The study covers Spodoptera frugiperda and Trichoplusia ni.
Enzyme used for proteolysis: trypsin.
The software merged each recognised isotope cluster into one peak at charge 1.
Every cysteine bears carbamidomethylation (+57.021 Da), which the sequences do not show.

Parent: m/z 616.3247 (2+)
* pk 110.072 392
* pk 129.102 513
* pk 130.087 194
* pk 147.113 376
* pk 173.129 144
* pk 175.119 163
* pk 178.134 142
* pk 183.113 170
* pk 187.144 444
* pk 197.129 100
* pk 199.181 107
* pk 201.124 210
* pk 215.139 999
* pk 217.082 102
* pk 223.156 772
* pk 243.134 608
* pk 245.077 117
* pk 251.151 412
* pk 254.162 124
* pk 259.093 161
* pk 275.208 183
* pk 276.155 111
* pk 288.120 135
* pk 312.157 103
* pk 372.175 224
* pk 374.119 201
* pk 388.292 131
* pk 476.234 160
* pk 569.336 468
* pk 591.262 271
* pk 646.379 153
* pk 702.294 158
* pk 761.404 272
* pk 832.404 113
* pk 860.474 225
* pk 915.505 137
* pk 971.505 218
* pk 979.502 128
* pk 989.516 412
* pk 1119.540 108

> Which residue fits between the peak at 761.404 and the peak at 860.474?
It works out to 99.070, which fits valine (V) (residue mass 99.068).

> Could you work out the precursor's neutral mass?
Using (m/z − 1.00728) × 2, the mass is 1230.635 Da.

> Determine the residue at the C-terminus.
That is lysine (K).

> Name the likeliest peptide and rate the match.
LEEVDEELKK
Reliability: high
Close rivals: none in contention

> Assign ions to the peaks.
| m/z | ion |
|---|---|
| 147.113 | y1 |
| 275.208 | y2 |
| 388.292 | y3 |
| 646.379 | y5 |
| 761.404 | y6 |
| 860.474 | y7 |
| 989.516 | y8 |
| 243.134 | b2 |
| 372.175 | b3 |
| 129.102 | y1-H2O |
| 130.087 | y1-NH3 |
| 971.505 | y8-H2O |
| 215.139 | a2 |
| 374.119 | int(DEE) |